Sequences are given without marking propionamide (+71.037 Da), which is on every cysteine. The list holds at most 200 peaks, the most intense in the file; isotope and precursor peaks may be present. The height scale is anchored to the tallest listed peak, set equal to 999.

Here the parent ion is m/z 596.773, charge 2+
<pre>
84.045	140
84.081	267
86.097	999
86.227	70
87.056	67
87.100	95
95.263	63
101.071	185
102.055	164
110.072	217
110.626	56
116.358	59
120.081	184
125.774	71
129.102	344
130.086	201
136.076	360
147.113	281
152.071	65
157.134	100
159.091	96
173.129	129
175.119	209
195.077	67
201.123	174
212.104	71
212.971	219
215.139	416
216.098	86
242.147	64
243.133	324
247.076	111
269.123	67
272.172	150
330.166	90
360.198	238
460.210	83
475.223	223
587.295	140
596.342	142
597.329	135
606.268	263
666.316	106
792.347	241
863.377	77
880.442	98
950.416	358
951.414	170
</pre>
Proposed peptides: {"IESAWMDGQR": "near certain, 99%"}
Elemental formula: C50H77N15O17S | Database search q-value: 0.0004 | Protein's organism: Bos taurus | Residues the ladder does not order: I1-E2, G8-Q9
Annotation: 84.05 Imm-E-H2O; 86.10 Imm-L/I; 87.10 Imm-L/I 13C; 101.07 Imm-Q; 102.06 Imm-E; 159.09 Imm-W; 175.12 y1+; 215.14 a2+; 243.13 b2+; 247.08 int. MD; 330.17 b3+; 360.20 y3+; 475.22 y4+; 606.27 y5+; 792.35 y6+; 863.38 y7+; 950.42 y8+; 951.41 y8+ 13C

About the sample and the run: The sample was taken from Bos taurus. The sample: strain: German Holstein; material: kidney cortex and medulla; medium: total mixed ration, 15% crude protein. The enzyme used for digestion was trypsin. What were the spectra measured on? Q Exactive HF.